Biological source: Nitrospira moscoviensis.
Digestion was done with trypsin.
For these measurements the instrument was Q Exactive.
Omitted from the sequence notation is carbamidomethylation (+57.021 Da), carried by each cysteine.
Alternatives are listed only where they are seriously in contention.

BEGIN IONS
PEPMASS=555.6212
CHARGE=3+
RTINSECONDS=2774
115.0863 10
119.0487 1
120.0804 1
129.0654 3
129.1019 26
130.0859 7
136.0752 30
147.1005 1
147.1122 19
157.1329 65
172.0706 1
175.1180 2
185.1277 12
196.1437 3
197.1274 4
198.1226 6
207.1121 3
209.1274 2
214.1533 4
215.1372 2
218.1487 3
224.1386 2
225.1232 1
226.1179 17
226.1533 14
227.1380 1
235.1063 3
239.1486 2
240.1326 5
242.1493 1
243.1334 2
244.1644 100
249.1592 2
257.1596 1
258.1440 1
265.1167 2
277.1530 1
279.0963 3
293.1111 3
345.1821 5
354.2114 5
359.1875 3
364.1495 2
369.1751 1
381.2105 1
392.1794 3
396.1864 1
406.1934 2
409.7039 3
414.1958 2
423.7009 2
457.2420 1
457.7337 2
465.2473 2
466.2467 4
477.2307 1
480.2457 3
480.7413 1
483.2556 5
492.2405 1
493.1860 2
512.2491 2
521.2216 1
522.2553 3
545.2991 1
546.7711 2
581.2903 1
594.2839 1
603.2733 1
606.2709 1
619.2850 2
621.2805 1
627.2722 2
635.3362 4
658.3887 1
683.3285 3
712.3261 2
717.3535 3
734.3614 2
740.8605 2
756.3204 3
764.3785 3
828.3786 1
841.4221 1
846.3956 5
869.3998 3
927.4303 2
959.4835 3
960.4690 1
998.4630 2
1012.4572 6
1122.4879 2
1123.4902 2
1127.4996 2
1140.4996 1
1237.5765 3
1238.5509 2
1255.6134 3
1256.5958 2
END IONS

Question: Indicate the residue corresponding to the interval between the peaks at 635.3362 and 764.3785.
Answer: With a residue mass of 129.0426, glutamate (E) matches the gap of 129.0423.

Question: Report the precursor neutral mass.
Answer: By the relation M = (m/z − 1.00728) × 3, M is 1663.842 Da.

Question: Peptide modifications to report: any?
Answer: No.

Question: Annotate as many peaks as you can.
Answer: y1-18 at 129.10 | y1-17 at 130.09 | immonium Y at 136.08 | y1 at 147.11 | a2 at 157.13 | b2 at 185.13 | int PQ-28 at 198.12 | int AY-28 at 207.11 | int EL-28 at 215.14 | int EL-18 at 225.12 | int PQ at 226.12 | y2-18 at 226.15 | y2-17 at 227.14 | int AY at 235.11 | int KE-18 at 240.13 | int EL at 243.13 | y2 at 244.16 | int LY-28 at 249.16 | int QK at 257.16 | int KE at 258.14 | int YE-28 at 265.12 | int LY at 277.15 | int YD at 279.10 | int YE at 293.11 | int PQK at 354.21 | y3 at 359.19 | int EAY at 364.15 | int LYD at 392.18 | int YEL at 406.19 | int AYEL at 477.23 | int PQKE at 483.26 | int KEAY at 492.24 | int ELYD at 521.22 | y4 at 522.26 | y5 at 635.34 | y11-18(2+) at 683.33 | int PQKEAY at 717.35 | y12(2+) at 740.86 | y6 at 764.38 | y7 at 927.43 | y10 at 1255.61

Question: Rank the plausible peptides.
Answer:
* AIPQKEAYELYDPK | 0.99

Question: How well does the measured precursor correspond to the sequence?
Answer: m/z (calc) = 555.6225; error = -2.4 ppm.

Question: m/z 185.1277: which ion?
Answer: Assignment for m/z 185.1277: b2, i.e. the first 2 residues (AI), charge 1+.

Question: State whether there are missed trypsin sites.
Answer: 1 missed, following K5.

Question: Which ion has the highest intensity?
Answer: The peak at m/z 244.1644 is the ion y2, which here means the last 2 residues (PK), charge 1+.